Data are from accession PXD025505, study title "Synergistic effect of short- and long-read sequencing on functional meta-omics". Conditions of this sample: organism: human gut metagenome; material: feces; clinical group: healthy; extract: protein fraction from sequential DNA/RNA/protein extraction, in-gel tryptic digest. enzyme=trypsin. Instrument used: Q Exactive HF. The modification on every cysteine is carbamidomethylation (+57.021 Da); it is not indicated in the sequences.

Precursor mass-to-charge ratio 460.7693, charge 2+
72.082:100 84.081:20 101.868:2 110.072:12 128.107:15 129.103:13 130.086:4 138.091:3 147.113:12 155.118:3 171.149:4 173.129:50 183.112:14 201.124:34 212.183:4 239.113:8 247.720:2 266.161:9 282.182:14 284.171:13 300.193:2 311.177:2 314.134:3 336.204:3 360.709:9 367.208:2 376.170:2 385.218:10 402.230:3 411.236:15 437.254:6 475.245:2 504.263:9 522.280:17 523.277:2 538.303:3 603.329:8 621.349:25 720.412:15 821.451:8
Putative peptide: VTVVHTHK
Estimated confidence: 99%
Modified residues: none
Chemical formula: C41H69N13O11
Monoisotopic mass: 919.5240 Da
Observed mass: 919.524 Da
Order taken from the database: none
Assigned peaks:
72.082 100 immonium V
84.081 20 immonium K-NH3
101.868 2 none
110.072 12 immonium H
128.107 15 none
129.103 13 y1-H2O
130.086 4 y1-NH3
138.091 3 none
147.113 12 y1
155.118 3 none
171.149 4 none
173.129 50 a2
183.112 14 b2-H2O
201.124 34 b2
212.183 4 none
239.113 8 HT internal
247.720 2 none
266.161 9 y2-H2O
282.182 14 b3-H2O
284.171 13 y2
300.193 2 b3
311.177 2 y5++
314.134 3 none
336.204 3 VVH internal
360.709 9 y6++
367.208 2 y3-H2O
376.170 2 none
385.218 10 y3
402.230 3 y7-H2O++
411.236 15 y7++
437.254 6 TVVH internal
475.245 2 VHTH internal
504.263 9 y4-H2O
522.280 17 y4
523.277 2 none
538.303 3 none
603.329 8 y5-H2O
621.349 25 y5
720.412 15 y6
821.451 8 y7